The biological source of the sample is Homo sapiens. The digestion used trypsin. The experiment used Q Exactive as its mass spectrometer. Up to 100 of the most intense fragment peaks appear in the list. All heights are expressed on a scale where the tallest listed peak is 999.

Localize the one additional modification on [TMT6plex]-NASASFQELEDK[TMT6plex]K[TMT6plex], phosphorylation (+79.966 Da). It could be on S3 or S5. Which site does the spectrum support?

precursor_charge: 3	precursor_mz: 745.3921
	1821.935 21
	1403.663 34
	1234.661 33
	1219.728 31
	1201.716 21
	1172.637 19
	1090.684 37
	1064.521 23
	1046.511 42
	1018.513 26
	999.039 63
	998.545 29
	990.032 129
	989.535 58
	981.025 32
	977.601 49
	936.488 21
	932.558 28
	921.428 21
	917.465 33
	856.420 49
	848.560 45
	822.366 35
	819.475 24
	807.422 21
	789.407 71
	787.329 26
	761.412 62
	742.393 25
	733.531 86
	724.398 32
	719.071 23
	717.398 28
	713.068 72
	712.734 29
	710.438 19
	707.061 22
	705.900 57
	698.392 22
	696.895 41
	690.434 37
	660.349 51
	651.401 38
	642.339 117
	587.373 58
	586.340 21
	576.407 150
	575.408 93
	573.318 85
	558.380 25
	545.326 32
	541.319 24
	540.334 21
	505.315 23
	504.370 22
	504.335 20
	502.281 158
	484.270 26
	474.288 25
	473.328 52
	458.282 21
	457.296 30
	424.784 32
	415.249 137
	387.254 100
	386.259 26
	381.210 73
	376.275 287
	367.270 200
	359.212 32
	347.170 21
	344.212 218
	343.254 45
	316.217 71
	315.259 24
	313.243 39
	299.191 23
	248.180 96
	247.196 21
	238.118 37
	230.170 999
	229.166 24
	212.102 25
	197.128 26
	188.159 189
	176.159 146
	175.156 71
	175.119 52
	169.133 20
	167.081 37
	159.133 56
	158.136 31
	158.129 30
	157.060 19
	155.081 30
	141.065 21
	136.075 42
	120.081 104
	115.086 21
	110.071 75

Evidence: b3 at 502.281 and b4 at 573.318. Fits S5. Does not fit S3. Assigned site S5: [TMT6plex]-NASAS[Phospho]FQELEDK[TMT6plex]K[TMT6plex].

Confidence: very high, 99%
Ions assigned: imm(F) (120.08), tag ion (230.17), a1 (316.22), b1 (344.21), y2 2+ (367.27), y1 (376.28), a2 (387.25), b2 (415.25), y3 2+ (424.78), a3 (474.29), b3-H2O (484.27), b3 (502.28), a4 (545.33), b4 (573.32), b5-H3PO4 (642.34), precursor-H3PO4 3+ (712.73), precursor-H3PO4 3+ isotope (713.07), y2 (733.53), b6-H3PO4 (789.41), y3 (848.56), b7-H3PO4 (917.47), y4 (977.60), b8-H3PO4 (1046.51), y5 (1090.68), y6-H2O (1201.72), y6 (1219.73), b11-H3PO4 (1403.66)